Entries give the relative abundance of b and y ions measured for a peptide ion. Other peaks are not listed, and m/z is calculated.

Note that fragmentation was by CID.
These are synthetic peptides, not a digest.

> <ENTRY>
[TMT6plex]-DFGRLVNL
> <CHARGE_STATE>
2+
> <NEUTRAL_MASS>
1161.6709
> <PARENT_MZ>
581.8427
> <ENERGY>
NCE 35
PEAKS
246.145 <6> y(2)
345.197 <39> b(1)
353.198 <19> b(4)^2+
409.740 <8> b(5)^2+
458.297 <6> y(4)
459.274 <28> b(6)^2+
492.266 <6> b(2)
516.295 <100> b(7)^2+
549.287 <14> b(3)
671.420 <6> y(6)
705.388 <6> b(4)
818.472 <56> b(5)
917.541 <6> b(6)

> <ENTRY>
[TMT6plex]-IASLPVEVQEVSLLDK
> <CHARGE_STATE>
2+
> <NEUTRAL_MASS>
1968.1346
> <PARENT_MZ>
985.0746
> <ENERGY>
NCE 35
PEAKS
343.254 <25> b(1)
375.224 <16> y(3)
414.291 <36> b(2)
488.308 <11> y(4)
501.323 <40> b(3)
515.793 <7> y(9)^2+
575.340 <35> y(5)
580.314 <4> y(10)^2+
614.407 <96> b(4)
674.408 <22> y(6)
678.374 <2> y(12)^2+
711.460 <9> b(5)
734.917 <9> y(13)^2+
778.432 <9> y(14)^2+
803.451 <18> y(7)
810.529 <42> b(6)
813.951 <11> y(15)^2+
931.509 <25> y(8)
939.571 <71> b(7)
1030.578 <18> y(9)
1038.640 <67> b(8)
1159.620 <15> y(10)
1166.698 <36> b(9)
1258.689 <7> y(11)
1295.741 <25> b(10)
1355.742 <100> y(12)
1394.809 <40> b(11)
1468.826 <15> y(13)
1481.841 <13> b(12)
1555.858 <16> y(14)
1594.925 <15> b(13)
1626.895 <33> y(15)
1708.009 <16> b(14)
1823.036 <13> b(15)

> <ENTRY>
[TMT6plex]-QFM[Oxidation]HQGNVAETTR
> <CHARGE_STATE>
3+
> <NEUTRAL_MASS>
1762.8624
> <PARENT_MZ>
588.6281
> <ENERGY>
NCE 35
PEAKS
506.257 <19> y(4)
556.776 <22> y(10)^2+
577.294 <56> y(5)
629.814 <11> b(9)^2+
652.333 <33> b(3)
676.362 <19> y(6)
694.335 <11> b(10)^2+
789.392 <41> b(4)
790.405 <33> y(7)
847.427 <100> y(8)
975.485 <22> y(9)

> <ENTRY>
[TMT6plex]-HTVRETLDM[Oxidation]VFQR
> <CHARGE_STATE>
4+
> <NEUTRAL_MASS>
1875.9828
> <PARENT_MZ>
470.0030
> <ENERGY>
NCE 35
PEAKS
175.119 <2> y(1)
225.627 <5> y(3)^2+
275.161 <3> y(4)^2+
303.178 <9> y(2)
348.679 <5> y(5)^2+
394.554 <10> b(8)^3+
406.192 <5> y(6)^2+
426.748 <1> b(5)^2+
437.556 <15> y(10)^3+
443.566 <100> b(9)^3+
450.246 <69> y(3)
462.734 <3> y(7)^2+
476.589 <3> b(10)^3+
477.272 <3> b(6)^2+
504.261 <1> y(12)^3+
525.611 <3> b(11)^3+
533.814 <9> b(7)^2+
549.314 <21> y(4)
567.345 <1> b(3)
568.298 <2> b(12)^3+
591.327 <29> b(8)^2+
655.830 <5> y(10)^2+
664.845 <68> b(9)^2+
696.350 <1> y(5)
705.364 <4> y(11)^2+
714.379 <19> b(10)^2+

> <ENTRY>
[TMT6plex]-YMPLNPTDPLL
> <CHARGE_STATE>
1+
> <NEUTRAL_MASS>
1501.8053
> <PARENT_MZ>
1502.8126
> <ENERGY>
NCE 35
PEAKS
524.274 <7> b(2)
621.327 <1> b(3)
655.366 <2> y(6)
734.411 <6> b(4)
769.409 <4> y(7)
848.454 <22> b(5)
945.507 <1> b(6)
979.546 <6> y(9)
1046.554 <3> b(7)
1110.586 <4> y(10)
1161.581 <100> b(8)
1258.634 <1> b(9)
1371.718 <14> b(10)

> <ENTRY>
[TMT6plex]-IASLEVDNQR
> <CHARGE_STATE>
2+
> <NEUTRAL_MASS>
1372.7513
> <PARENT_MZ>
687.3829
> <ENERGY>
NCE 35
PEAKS
303.178 <3> y(2)
343.254 <22> b(1)
414.291 <17> b(2)
417.220 <92> y(3)
480.741 <2> y(8)^2+
501.323 <17> b(3)
532.247 <5> y(4)
614.407 <17> b(4)
631.316 <32> y(5)
743.450 <52> b(5)
760.358 <11> y(6)
842.518 <20> b(6)
873.442 <10> y(7)
957.545 <100> b(7)
960.474 <21> y(8)
1031.512 <50> y(9)
1071.588 <6> b(8)
1199.647 <7> b(9)

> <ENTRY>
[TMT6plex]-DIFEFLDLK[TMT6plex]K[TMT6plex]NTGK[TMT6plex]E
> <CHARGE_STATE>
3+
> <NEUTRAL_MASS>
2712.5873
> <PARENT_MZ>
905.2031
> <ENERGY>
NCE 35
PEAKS
345.197 <13> b(1)
458.281 <9> b(2)
505.318 <2> y(2)
562.340 <7> y(3)
567.848 <2> y(6)^2+
605.350 <9> b(3)
663.387 <9> y(4)
734.392 <20> b(4)
746.477 <11> y(7)^2+
777.430 <12> y(5)
790.460 <30> b(9)^2+
803.019 <100> y(8)^2+
860.532 <17> y(9)^2+
881.461 <12> b(5)
917.074 <7> y(10)^2+
969.089 <12> b(10)^2+
990.608 <24> y(11)^2+
994.545 <8> b(6)
1026.111 <11> b(11)^2+
1055.130 <9> y(12)^2+
1076.635 <5> b(12)^2+
1105.145 <3> b(13)^2+
1109.572 <69> b(7)
1128.664 <30> y(13)^2+
1134.688 <9> y(6)
1185.206 <24> y(14)^2+
1222.656 <3> b(8)
1283.774 <1> b(14)^2+
1491.946 <1> y(7)
1579.914 <2> b(9)
1605.030 <2> y(8)

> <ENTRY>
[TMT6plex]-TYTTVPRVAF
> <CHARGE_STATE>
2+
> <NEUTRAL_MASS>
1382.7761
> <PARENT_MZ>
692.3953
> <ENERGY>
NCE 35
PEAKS
237.123 <15> y(2)
331.218 <22> b(1)
336.192 <17> y(3)
492.293 <13> y(4)
494.281 <21> b(2)
524.803 <77> b(7)^2+
527.290 <3> y(9)^2+
574.337 <44> b(8)^2+
589.346 <48> y(5)
595.329 <50> b(3)
609.856 <94> b(9)^2+
688.414 <1> y(6)
696.377 <23> b(4)
789.462 <23> y(7)
795.445 <100> b(5)
890.509 <42> y(8)
892.498 <2> b(6)
1053.573 <56> y(9)
1147.667 <1> b(8)
1218.704 <1> b(9)

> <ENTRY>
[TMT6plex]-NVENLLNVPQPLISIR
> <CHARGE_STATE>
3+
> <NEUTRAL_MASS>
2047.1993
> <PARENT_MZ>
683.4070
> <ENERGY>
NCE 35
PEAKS
301.205 <2> y(5)^2+
344.213 <5> b(1)
375.235 <22> y(3)
413.761 <2> y(7)^2+
443.282 <2> b(2)
462.287 <51> y(8)^2+
488.319 <3> y(4)
511.821 <11> y(9)^2+
568.843 <8> y(10)^2+
572.324 <3> b(3)
625.385 <8> y(11)^2+
698.456 <20> y(6)
799.451 <18> b(5)
826.515 <5> y(7)
912.535 <9> b(6)
923.567 <100> y(8)
1022.636 <2> y(9)
1026.578 <11> b(7)
1125.646 <25> b(8)
1136.679 <6> y(10)

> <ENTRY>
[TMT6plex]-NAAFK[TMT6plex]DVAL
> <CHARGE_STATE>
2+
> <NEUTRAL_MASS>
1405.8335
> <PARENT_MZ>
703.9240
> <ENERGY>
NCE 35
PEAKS
344.213 <4> b(1)
387.750 <1> y(5)^2+
415.250 <4> b(2)
486.287 <4> b(3)
495.810 <5> b(5)^2+
553.324 <100> b(6)^2+
602.858 <34> b(7)^2+
633.356 <2> b(4)
638.377 <33> b(8)^2+
774.492 <2> y(5)
921.561 <5> y(6)
992.598 <5> y(7)
1063.635 <4> y(8)

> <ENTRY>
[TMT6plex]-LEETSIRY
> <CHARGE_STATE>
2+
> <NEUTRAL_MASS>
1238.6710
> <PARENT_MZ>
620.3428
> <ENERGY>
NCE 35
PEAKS
182.081 <1> y(1)
338.182 <2> y(2)
343.254 <9> b(1)
451.266 <5> y(3)
472.297 <24> b(2)
529.806 <100> b(7)^2+
538.298 <65> y(4)
601.339 <38> b(3)
639.346 <31> y(5)
702.387 <9> b(4)
768.389 <21> y(6)
789.419 <31> b(5)
897.431 <22> y(7)
902.503 <18> b(6)

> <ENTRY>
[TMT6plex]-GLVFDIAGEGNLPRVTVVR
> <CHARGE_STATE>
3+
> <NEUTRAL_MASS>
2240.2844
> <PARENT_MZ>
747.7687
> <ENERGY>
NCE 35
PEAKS
274.187 <2> y(2)
287.192 <9> b(1)
373.256 <3> y(3)
400.276 <20> b(2)
413.767 <6> y(7)^2+
470.309 <4> y(8)^2+
474.303 <7> y(4)
499.344 <24> b(3)
527.330 <3> y(9)^2+
555.841 <86> y(10)^2+
573.372 <7> y(5)
620.362 <5> y(11)^2+
646.413 <14> b(4)
648.873 <5> y(12)^2+
684.391 <15> y(13)^2+
729.473 <34> y(6)
740.933 <46> y(14)^2+
761.440 <100> b(5)
798.447 <15> y(15)^2+
826.526 <5> y(7)
834.967 <8> b(14)^2+
871.981 <31> y(16)^2+
874.524 <22> b(6)
884.501 <3> b(15)^2+
921.515 <29> y(17)^2+
935.025 <18> b(16)^2+
939.610 <2> y(8)
945.561 <16> b(7)
978.057 <13> y(18)^2+
984.559 <38> b(17)^2+
1002.582 <9> b(8)
1034.094 <43> b(18)^2+
1110.674 <2> y(10)
1131.625 <18> b(9)
1188.646 <2> b(10)
1296.738 <1> y(12)
1302.689 <4> b(11)
1415.773 <3> b(12)